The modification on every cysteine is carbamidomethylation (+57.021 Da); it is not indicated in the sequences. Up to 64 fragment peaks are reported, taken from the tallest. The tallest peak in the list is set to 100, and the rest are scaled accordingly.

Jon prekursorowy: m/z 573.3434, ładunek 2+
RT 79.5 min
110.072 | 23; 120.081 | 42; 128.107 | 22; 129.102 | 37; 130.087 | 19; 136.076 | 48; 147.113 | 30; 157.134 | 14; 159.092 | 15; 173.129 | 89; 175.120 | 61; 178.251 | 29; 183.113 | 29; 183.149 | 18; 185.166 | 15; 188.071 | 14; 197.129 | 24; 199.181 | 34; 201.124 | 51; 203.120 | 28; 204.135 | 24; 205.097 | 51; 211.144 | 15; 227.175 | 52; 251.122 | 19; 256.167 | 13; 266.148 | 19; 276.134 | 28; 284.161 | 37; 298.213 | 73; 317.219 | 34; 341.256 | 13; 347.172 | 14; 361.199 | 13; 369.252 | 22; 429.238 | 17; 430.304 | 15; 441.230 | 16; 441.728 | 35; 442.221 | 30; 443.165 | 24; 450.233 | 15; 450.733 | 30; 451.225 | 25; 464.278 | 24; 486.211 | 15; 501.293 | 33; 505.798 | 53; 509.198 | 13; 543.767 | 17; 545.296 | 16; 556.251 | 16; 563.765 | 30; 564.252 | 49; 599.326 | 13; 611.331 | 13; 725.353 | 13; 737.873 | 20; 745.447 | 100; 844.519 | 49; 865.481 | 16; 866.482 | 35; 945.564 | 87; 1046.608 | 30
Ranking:
- VTTVSDLLLGK, 99%
Modified residues: none | Molecular formula: C51H92N12O17 | Theoretical neutral mass: 1144.6703 Da | Error: +1.7 ppm | Explained intensity: 35% | Cleavages seen: 8 of 10 | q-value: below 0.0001 | Precursor neutral mass: 1144.672 Da
Annotation:
| m/z | ion |
|---|---|
| 129.102 | y(1)-H2O |
| 130.087 | y(1)-NH3 |
| 147.113 | y(1) |
| 173.129 | a(2) |
| 183.113 | b(2)-H2O |
| 201.124 | b(2) |
| 204.135 | y(2) |
| 284.161 | b(3)-H2O |
| 317.219 | y(3) |
| 429.238 | int SDLL |
| 430.304 | y(4) |
| 464.278 | y(9)-H2O++ |
| 745.447 | y(7) |
| 844.519 | y(8) |
| 945.564 | y(9) |
| 1046.608 | y(10) |

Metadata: Organism: Moorella thermoacetica ATCC 39073. Sample conditions: strain: ATCC 39073. Proteolysis was carried out with trypsin. The fragmentation method was HCD, and the measurements were made on Orbitrap Fusion Lumos.